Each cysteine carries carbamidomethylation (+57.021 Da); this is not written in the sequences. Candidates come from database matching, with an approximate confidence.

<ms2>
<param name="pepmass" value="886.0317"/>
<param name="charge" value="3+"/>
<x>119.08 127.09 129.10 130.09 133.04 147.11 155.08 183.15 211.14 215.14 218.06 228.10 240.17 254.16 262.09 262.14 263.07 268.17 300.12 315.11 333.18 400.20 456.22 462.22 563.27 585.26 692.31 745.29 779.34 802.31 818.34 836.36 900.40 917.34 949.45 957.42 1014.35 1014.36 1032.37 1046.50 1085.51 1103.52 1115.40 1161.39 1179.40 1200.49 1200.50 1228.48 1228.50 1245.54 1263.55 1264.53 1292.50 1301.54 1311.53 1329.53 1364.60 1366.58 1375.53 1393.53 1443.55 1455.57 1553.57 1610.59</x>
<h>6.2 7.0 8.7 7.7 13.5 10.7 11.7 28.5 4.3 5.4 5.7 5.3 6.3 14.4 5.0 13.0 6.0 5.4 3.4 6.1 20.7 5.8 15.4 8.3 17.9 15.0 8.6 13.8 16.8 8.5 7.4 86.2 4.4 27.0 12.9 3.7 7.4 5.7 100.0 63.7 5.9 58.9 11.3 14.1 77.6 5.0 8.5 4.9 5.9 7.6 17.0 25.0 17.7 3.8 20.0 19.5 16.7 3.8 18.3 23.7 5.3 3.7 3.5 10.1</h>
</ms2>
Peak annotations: y1 +K at 147.11, y2 +D at 262.14, y3 +A at 333.18, y4 +E at 462.22, y5 +T at 563.27, y6 +E at 692.31, y7 +S at 779.34, y8 +G at 836.36, y9 +I at 949.45, y10 +P at 1046.50, y11 +G at 1103.52, y12 +C at 1263.55, y13 +T at 1364.60, b2 +RP at 254.16, b4 +SD at 456.22, b5 +E at 585.26, b6 +C at 745.29, b7 +G at 802.31, b8 +D at 917.34, b9 +D at 1032.37, b10 +M[Oxidation] at 1179.40, b11 +L at 1292.50, b12 +T at 1393.53, b13 +C at 1553.57, b14 +G at 1610.59, y1-H2O at 129.10, y1-NH3 at 130.09, y8-H2O at 818.34, y11-H2O at 1085.51, y12-H2O at 1245.54, b9-H2O at 1014.36, b10-CH4SO at 1115.40, b10-H2O at 1161.39, b11-CH4SO at 1228.48, b12-CH4SO at 1329.53, b12-H2O at 1375.53, int(GP-CO) at 127.09, int(GP) at 155.08, int(PI-CO) at 183.15, int(PI) at 211.14, int(LT) at 215.14, int(CG) at 218.06, int(TC) at 262.09, int(DM[Oxidation]) at 263.07, int(GPI) at 268.17, int(PSD) at 300.12, int(CGP) at 315.11, immonium C(cam) at 133.04
Proposed peptides:
1. RPSDECGDDM[Oxidation]LTCGPIGSETEADK - confident
Modified residues: oxidation on M10
Elemental formula: C103H166N30O46S3
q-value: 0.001

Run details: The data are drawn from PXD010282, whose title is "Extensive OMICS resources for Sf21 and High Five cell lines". Organisms in this study: Spodoptera frugiperda and Trichoplusia ni. Sample details: strain: Sf21; material: cells; extract: tryptic peptides, high pH reversed-phase prefractionated; method: MaxQuant Andromeda peak list, HCD FTMS. Digestion of the proteins employed trypsin. Fragment m/z values are singly charged equivalents where a charge could be assigned, and as recorded otherwise.